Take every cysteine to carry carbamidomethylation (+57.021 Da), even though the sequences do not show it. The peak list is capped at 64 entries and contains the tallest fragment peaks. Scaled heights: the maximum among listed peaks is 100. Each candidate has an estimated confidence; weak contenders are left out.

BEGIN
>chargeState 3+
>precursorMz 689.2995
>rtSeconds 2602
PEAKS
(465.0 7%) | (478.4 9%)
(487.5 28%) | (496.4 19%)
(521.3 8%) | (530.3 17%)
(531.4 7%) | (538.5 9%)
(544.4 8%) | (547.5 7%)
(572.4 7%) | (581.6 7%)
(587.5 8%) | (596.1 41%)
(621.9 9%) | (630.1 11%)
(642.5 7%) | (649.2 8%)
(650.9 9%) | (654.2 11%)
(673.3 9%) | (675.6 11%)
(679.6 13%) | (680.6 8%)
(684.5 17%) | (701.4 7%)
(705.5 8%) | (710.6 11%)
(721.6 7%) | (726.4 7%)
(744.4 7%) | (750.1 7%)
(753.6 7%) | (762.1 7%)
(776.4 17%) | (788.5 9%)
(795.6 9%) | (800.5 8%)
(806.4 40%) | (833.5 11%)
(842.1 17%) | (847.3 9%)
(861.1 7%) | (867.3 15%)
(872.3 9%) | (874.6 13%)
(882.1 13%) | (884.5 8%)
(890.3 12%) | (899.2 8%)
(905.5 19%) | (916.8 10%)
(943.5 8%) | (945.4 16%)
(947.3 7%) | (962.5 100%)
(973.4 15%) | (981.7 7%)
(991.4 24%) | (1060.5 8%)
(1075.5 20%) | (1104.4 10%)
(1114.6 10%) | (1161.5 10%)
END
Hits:
1. SCRCPDNTIGVDCIERN: high
PTMs: only the fixed ones | Precursor mass error: -0.4 ppm | Cleavages seen: 6 of 16 | Source protein: Nidogen-1 (NID1, A0A6J0T6Z0) | Residues: 1222-1238 | Protein's organism: Pogona vitticeps | Observed mass: 2064.877 Da
Peaks accounted for: y6 (806.4); y7 (905.5); y8 (962.5); y9 (1075.5); y9 2+ (538.5); b6 (776.4); b7 (890.3); b8 (991.4); b8 2+ (496.4); b9 (1104.4); b10 (1161.5); y5-H2O (673.3); y8-NH3 (945.4); b7-H2O (872.3); b8-H2O (973.4); b10-H2O 2+ (572.4); b11-H2O 2+ (621.9)

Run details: Sample organism: Pogona vitticeps. Proteolytic enzyme: trypsin. Spectrometer: Orbitrap Fusion Lumos. Fragments were measured at unit resolution, so match them within 0.5 m/z.